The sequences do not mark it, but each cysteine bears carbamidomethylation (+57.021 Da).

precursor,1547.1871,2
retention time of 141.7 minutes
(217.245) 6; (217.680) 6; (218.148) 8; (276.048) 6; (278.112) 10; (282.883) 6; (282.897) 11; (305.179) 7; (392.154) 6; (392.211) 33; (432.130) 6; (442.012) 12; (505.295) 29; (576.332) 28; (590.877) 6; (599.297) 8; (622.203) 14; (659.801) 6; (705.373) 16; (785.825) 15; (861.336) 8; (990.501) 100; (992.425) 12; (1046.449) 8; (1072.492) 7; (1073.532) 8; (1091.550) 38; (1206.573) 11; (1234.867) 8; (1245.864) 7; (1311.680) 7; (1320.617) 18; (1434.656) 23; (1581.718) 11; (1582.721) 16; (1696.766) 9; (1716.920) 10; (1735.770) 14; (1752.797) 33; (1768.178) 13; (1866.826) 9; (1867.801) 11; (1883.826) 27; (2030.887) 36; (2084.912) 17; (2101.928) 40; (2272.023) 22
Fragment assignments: {"y2": 218.148, "b2": 278.112, "y3": 305.179, "b3": 392.154, "y4": 392.211, "internal-NDDS": 432.130, "y5": 505.295, "y6": 576.332, "internal-PSTEAL": 599.297, "b5": 622.203, "y7": 705.373, "b8-H2O": 861.336, "y10": 990.501, "b9": 992.425, "y11-H2O": 1073.532, "y11": 1091.550, "y12": 1206.573, "y13": 1320.617, "y14": 1434.656, "y15": 1581.718, "y15+i": 1582.721, "y17-NH3": 1735.770, "y17": 1752.797, "y18": 1883.826, "y19": 2030.887, "y20-NH3": 2084.912, "y20": 2101.928, "y22": 2272.023}
ID: YNNDDSLGIAFMGNFNNDTPSTEALSSAK - 99%
Theoretical neutral mass: 3092.3669 Da; Matched intensity: 78%; Backbone bonds with an ion: 20 of 28; Source protein: Peptidoglycan recognition protein 5 (pglyrp5, A0A671V1U8); Protein's organism: Sparus aurata; Order taken from the database: Y1-N2, S6-L7, G8-I9, G13-N14, P20-T22, A28-K29

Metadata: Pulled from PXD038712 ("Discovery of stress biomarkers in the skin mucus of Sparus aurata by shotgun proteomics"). The sample comes from Sparus aurata. Conditions of this sample: material: skin mucus; treatment: repeated net-handling. The protein sample was treated with trypsin for digestion. Data acquired on Q Exactive.